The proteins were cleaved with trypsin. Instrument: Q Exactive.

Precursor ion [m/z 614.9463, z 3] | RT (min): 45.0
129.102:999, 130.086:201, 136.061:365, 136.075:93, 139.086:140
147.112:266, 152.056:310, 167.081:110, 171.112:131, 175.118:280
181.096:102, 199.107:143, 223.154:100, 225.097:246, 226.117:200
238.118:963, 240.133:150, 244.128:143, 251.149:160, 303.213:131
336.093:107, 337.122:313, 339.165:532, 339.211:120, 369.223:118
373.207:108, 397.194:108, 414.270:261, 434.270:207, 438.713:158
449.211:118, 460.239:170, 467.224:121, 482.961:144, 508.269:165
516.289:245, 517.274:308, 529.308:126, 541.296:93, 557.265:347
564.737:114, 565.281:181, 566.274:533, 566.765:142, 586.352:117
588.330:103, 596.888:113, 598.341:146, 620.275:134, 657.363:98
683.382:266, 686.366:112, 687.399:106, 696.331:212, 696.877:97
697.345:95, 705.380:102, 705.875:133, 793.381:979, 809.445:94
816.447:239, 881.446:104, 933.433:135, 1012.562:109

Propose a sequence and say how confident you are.
S(ph)PAEAKS(ph)PVEVKSPEK
Conf.: very strong, 99%
Other possibilities: none

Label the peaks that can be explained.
[(147.11, "y1"), (373.21, "y3"), (460.24, "y4"), (588.33, "y5"), (687.40, "y6"), (816.45, "y7"), (1012.56, "y9"), (336.09, "b3"), (129.10, "y1-H2O"), (130.09, "y1-NH3"), (541.30, "y10-H3PO4^2+"), (705.38, "y13-H3PO4^2+"), (167.08, "b2-H3PO4"), (238.12, "b3-H3PO4")]